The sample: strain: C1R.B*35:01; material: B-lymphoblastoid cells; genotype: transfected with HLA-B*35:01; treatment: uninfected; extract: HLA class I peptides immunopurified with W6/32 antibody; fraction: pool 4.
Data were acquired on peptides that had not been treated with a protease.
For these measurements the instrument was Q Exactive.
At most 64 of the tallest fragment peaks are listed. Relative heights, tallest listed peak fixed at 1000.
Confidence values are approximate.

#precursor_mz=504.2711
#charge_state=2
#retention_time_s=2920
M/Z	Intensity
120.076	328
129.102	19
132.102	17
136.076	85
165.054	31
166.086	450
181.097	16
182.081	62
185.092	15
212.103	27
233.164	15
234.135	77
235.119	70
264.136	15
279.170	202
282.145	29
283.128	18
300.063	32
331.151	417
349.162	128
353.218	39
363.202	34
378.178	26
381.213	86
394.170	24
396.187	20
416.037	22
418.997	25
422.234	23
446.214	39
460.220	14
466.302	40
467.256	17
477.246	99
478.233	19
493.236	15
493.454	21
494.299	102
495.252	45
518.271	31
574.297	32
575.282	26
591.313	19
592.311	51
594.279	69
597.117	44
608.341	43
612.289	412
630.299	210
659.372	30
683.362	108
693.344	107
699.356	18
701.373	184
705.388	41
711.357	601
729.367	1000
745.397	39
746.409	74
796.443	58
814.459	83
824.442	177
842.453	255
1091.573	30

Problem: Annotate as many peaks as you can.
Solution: y1 166.09, internal PS 185.09, internal PN 212.10, b2 235.12, internal PPS-H2O 264.14, y2 279.17, internal PPS 282.15, b3-H2O 331.15, b3 349.16, internal PPSV 381.21, internal NPPS 396.19, b4 446.21, internal PNPPS 493.24, internal PPSVL 494.30, internal PNPPSV 592.31, b6-H2O 612.29, b6 630.30, y6 659.37, a7 701.37, b7-H2O 711.36, b7 729.37, a8 814.46, b8-H2O 824.44, b8 842.45

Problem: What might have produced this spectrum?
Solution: HPNPPSVLF
Posterior probability: 99%

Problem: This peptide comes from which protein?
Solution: Symplekin (SYMPK, Q92797), residues 762 to 770.

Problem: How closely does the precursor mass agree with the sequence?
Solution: Calculated m/z 504.2691 implies an error of +4.0 ppm.